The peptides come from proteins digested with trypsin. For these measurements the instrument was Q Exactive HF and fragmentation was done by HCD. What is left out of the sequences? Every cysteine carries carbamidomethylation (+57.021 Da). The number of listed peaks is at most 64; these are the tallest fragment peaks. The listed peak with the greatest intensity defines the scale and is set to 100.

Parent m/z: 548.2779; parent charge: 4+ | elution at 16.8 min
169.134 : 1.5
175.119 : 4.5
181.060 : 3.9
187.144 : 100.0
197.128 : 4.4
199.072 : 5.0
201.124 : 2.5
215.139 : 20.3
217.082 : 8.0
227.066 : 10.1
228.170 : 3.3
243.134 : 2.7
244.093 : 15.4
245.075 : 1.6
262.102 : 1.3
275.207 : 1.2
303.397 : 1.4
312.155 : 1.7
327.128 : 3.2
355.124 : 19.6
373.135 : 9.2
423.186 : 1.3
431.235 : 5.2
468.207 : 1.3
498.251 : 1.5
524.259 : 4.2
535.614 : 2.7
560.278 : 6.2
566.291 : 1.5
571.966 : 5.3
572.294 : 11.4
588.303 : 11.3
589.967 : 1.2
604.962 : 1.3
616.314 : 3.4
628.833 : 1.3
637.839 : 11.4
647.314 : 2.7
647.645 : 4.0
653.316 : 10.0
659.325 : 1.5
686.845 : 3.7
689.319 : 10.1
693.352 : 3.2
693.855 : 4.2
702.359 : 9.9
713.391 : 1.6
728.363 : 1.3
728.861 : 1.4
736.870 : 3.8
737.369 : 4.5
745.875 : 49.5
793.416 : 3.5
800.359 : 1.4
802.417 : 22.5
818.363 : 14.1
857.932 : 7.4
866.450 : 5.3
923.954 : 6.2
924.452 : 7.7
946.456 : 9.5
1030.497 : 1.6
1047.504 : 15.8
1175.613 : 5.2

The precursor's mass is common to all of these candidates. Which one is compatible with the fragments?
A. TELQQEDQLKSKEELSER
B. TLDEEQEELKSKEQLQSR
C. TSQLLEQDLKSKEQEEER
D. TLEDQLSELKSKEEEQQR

D

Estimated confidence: confident
Assigned peaks: 175.12 y(1), 187.14 a(2), 197.13 b(2)-H2O, 199.07 internal SE-H2O, 201.12 internal LS, 215.14 b(2), 217.08 internal SE, 227.07 internal ED-H2O, 243.13 internal LE, 244.09 internal DQ, 245.08 internal ED, 355.12 internal EDQ-H2O, 373.14 internal EDQ, 431.24 y(3), 560.28 y(4), 572.29 y(9)-H2O++, 616.31 y(15)+++, 628.83 y(10)-H2O++, 637.84 y(10)++, 659.33 y(16)+++, 689.32 y(5), 693.35 y(11)-H2O++, 693.86 y(11)-H2O++ 13C, 702.36 y(11)++, 736.87 y(12)-H2O++, 737.37 y(12)-H2O++ 13C, 745.88 y(12)++, 793.42 y(13)-H2O++, 800.36 y(6)-H2O, 802.42 y(13)++, 818.36 y(6), 857.93 y(14)-NH3++, 866.45 y(14)++, 923.95 y(15)++, 924.45 y(15)++ 13C, 946.46 y(7)